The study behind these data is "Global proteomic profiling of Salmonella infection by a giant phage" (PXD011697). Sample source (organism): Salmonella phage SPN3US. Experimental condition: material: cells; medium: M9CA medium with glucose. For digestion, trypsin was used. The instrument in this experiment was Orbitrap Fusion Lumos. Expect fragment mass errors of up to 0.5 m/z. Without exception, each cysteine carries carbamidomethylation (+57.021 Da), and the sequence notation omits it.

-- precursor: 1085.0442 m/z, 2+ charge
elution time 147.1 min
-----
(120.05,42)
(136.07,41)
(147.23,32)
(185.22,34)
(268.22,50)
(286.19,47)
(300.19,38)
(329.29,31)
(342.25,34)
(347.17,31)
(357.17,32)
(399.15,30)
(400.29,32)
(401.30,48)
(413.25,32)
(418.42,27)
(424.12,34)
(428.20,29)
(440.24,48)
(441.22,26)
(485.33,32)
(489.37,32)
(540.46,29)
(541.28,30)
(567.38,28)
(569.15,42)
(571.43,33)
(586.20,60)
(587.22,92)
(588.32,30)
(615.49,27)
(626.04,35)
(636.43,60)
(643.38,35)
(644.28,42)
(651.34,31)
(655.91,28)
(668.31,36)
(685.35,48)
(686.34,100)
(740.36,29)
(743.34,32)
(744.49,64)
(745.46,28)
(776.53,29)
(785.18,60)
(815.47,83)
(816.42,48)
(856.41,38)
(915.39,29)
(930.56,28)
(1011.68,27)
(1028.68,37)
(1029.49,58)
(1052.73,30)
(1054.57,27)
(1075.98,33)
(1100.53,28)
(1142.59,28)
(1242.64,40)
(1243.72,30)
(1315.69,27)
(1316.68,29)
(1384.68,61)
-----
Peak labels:
imm. F	120.05
y1	147.23
b3	401.30
y4	418.42
b4-H2O	440.24
y5	489.37
b5-H2O	569.15
y11++	571.43
b5	587.22
b5 13C	588.32
y6	636.43
b6-H2O	668.31
b6	686.34
b7	785.18
b8	856.41
b10	1028.68
y10	1054.57
prec-H2O++	1075.98
y12	1242.64
y12 13C	1243.72
y14	1384.68
Sequence: [Carbamyl]-DQNGEVVAATSFTAVFASALK
How sure: 0.75
Observed mass: 2168.074 Da